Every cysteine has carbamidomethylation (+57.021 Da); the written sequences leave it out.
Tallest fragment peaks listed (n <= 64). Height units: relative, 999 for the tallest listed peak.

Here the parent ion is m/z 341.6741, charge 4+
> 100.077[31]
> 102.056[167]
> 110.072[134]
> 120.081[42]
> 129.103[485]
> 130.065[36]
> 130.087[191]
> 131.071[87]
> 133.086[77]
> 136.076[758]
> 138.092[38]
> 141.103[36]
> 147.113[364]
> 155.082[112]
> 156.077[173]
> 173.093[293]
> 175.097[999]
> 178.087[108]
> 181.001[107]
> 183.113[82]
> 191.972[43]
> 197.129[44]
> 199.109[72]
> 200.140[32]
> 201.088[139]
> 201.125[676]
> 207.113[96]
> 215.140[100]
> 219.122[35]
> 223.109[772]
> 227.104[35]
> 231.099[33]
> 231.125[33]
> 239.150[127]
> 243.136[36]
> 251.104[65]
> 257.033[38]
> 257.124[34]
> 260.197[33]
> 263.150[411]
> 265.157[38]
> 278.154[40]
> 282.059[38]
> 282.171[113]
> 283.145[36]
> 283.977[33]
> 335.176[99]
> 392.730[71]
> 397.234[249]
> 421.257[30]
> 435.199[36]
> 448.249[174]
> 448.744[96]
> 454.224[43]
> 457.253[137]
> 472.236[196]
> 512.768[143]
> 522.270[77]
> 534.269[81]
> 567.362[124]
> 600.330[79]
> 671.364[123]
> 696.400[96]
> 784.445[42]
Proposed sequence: SYAEELAKHGMK (prob. 99%)
Mods: none
Elemental formula: C59H94N16O19S
Calculated mass: 1362.6602 Da
Mass error: +5.2 ppm
Matched intensity: 44%
Cleavages seen: 9 of 11
Protein match: Very-long-chain 3-oxoacyl-CoA reductase (HSD17B12, Q53GQ0)
Taxon: Homo sapiens
Observed mass: 1362.667 Da
Order not shown by the fragments: S1-Y2, A3-E4
Assigned peaks: y1 147.113 | y2 278.154 | y3 335.176 | y4 472.236 | y5 600.330 | y6 671.364 | y7 784.445 | y7++ 392.730 | y8++ 457.253 | b2 251.104 | y1-H2O 129.103 | y1-NH3 130.087 | y4-H2O 454.224 | y8-H2O++ 448.249 | y9-H2O++ 512.768 | a2 223.109 | E immonium 102.056 | H immonium 110.072 | Y immonium 136.076

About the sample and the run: Species sampled: Homo sapiens. The sample: material: colorectal tissue, microdissected cells (FFPE); clinical group: adenoma. Enzyme used for proteolysis: trypsin. Fragmented using HCD.